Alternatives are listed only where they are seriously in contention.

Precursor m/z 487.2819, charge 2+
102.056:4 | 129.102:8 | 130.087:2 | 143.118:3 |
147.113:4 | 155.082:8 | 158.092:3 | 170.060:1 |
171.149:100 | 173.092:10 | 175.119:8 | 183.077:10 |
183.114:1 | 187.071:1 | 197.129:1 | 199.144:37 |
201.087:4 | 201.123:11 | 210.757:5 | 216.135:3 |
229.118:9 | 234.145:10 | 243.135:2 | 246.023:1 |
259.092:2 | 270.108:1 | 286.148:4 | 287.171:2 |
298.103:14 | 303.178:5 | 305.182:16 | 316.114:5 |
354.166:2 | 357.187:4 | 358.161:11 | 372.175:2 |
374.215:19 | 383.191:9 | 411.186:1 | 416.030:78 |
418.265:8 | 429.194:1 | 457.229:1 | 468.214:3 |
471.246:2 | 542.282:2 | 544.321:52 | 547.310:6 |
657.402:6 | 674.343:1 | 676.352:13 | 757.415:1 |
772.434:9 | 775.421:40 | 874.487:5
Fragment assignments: 171.149 a2 | 775.421 y7 | 199.144 b2 | 305.182 y3 | 676.352 y6 | 201.123 y4-NH3++ | 358.161 int(VEE) | 234.145 y2 | 229.118 int(VE) | 418.265 y4 | 129.102 y1-H2O | 547.310 y5 | 874.487 y8 | 147.113 y1 | 102.056 imm E | 216.135 y2-H2O | 259.092 int(EE) | 130.087 y1-NH3 | 372.175 int(EEI) | 471.246 int(VEEI) | 354.166 int(EEI-H2O) | 287.171 y3-H2O | 243.135 int(EI) | 757.415 y7-H2O | 457.229 int(VVEE)
Sequence: VVVEEIASK
Conf.: 0.99
Error: +0.1 ppm
Matched intensity: 52%
Cleavages seen: 8 of 8
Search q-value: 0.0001
Measured neutral mass: 972.549 Da

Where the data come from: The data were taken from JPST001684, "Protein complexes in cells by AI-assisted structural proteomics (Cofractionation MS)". The specimen is from Bacillus subtilis subsp. subtilis str. 168. Proteolysis: trypsin. The mass spectrometer was Q Exactive.